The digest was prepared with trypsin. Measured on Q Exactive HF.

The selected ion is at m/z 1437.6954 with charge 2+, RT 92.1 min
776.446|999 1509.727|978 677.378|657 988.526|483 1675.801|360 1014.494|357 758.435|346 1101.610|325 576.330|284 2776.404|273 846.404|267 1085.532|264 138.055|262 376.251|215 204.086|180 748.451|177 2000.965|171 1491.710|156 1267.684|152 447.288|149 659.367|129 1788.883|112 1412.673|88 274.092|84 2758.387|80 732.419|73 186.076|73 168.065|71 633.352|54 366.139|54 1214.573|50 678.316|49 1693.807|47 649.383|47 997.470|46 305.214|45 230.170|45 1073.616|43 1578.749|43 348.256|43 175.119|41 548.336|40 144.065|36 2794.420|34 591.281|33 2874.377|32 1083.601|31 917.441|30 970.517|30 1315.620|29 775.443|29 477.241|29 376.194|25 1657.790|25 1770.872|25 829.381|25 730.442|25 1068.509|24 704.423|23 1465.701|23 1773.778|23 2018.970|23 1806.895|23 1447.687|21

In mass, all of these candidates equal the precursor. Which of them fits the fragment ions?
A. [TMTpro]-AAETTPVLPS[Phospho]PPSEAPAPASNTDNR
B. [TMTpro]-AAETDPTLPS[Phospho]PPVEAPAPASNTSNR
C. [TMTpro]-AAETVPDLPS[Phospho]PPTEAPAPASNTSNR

C fits best. Matched ions (b and y): 7 for A, 14 for B and 21 for C.

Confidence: confident, 99%
Fragment annotation:
y1: 175.119
y3: 376.194
y4: 477.241
y5: 591.281
y6: 678.316
y8: 846.404
y9: 917.441
y10: 1014.494
y11: 1085.532
y12: 1214.573
y13: 1315.620
y14: 1412.673
y15: 1509.727
y17: 1773.778
b1: 376.251
b2: 447.288
b3: 576.330
b4: 677.378
b5: 776.446
b7: 988.526
b8: 1101.610
y8-NH3: 829.381
y10-NH3: 997.470
y11-NH3: 1068.509
y15-H2O: 1491.710
y16-H3PO4: 1578.749
y17-H3PO4: 1675.801
y18-H3PO4: 1788.883
y20-H3PO4: 2000.965
b4-H2O: 659.367
b5-H2O: 758.435
b7-H2O: 970.517
b8-H2O: 1083.601
b10-H3PO4: 1267.684
a1: 348.256
a3: 548.336
a4: 649.383
a5: 748.451
a8: 1073.616
precursor: 2874.377
cleaved tag: 305.214